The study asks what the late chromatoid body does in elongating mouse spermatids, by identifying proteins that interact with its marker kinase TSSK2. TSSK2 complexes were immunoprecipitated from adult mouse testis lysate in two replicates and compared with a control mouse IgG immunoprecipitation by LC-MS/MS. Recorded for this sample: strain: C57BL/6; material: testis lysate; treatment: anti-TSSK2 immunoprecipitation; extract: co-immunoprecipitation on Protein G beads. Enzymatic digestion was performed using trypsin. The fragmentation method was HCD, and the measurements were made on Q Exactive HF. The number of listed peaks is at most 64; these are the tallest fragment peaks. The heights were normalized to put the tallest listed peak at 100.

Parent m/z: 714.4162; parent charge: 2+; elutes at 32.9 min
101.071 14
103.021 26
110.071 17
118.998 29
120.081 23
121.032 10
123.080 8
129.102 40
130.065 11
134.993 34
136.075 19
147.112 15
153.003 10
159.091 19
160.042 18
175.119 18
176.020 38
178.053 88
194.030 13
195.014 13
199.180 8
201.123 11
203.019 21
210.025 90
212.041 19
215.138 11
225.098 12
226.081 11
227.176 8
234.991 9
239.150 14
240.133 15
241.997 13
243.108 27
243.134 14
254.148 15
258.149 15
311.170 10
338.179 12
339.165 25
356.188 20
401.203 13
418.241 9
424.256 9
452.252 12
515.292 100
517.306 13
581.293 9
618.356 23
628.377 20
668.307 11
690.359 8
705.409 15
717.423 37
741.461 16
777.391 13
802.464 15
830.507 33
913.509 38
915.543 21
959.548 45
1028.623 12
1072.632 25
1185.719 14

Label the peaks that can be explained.
101.071 a1
175.119 y1
225.098 b2-H2O
226.081 b2-NH3
243.108 b2
338.179 b3-H2O
339.165 b3-NH3
356.188 b3
452.252 b4-NH3
517.306 y4
581.293 b5-NH3
618.356 y5
705.409 precursor-H2O²⁺
717.423 y6
830.507 y7
959.548 y8
1072.632 y9
1185.719 y10

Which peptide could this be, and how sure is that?
- QNLLEIVTLQTR | 99%

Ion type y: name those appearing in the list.
y1, y4, y5, y6, y7, y8, y9 and y10.